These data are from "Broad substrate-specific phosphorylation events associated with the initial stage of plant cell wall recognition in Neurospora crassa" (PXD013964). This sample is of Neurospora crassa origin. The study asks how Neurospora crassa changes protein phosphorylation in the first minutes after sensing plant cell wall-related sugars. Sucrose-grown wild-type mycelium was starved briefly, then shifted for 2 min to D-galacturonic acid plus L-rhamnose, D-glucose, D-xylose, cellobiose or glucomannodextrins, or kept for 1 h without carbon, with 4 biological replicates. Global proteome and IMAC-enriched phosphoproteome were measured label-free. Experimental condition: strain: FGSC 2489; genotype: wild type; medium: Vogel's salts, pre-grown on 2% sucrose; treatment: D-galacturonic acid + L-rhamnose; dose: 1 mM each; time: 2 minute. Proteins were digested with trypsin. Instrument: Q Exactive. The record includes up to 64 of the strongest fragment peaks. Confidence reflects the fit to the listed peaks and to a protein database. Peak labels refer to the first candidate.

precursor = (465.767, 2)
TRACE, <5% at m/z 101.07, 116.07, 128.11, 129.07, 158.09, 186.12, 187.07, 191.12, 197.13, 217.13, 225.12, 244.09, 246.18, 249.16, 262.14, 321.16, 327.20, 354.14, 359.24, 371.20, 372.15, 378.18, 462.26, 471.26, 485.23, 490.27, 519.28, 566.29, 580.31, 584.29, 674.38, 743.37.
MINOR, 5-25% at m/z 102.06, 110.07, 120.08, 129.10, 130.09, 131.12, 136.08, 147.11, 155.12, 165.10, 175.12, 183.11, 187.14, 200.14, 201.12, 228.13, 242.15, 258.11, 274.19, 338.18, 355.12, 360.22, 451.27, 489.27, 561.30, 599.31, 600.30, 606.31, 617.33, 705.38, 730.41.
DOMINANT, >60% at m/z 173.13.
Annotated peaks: 147.11 (y1 +K), 246.18 (y2 +V), 360.22 (y3 +N), 489.27 (y4 +E), 617.33 (y5 +Q), 730.41 (y6 +L), 201.12 (b2 +SL), 129.10 (y1-H2O), 130.09 (y1-NH3), 471.26 (y4-H2O), 599.31 (y5-H2O), 600.30 (y5-NH3), 183.11 (b2-H2O), 173.13 (a2), 242.15 (LQ internal), 244.09 (EN internal), 258.11 (QE internal), 354.14 (QEN-H2O internal), 372.15 (QEN internal), 485.23 (LQEN internal), 101.07 (Imm-Q), 102.06 (Imm-E)
Rank 1: SLLQENVK
Match probability: 99%
Modified residues: none
Formula: C40H71N11O14
Calculated mass: 929.5182 Da
Matched intensity: 54%
Backbone bonds with an ion: 6 of 7
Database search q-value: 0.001
Order not fixed by the main ion series: S1-L2